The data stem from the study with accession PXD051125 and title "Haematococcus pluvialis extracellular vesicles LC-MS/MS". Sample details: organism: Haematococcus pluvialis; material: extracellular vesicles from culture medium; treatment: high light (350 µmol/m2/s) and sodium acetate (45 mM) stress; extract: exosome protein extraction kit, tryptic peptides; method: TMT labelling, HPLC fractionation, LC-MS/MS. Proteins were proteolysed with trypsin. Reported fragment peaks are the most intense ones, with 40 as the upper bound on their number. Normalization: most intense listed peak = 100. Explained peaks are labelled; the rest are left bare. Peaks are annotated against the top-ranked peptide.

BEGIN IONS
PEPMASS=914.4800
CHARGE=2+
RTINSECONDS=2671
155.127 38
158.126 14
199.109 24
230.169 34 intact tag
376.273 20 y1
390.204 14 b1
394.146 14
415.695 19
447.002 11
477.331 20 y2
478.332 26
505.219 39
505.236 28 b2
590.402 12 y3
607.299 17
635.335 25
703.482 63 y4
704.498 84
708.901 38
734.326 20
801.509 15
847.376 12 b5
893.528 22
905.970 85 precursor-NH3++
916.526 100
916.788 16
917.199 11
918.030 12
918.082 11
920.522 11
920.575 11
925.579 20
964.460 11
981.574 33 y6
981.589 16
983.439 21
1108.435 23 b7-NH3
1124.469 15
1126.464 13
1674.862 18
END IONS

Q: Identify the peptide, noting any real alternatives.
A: (+229.16)-C(+57.02)DLNDYDLLTK(+229.16)
Conf.: 99%
Alternatives: n/a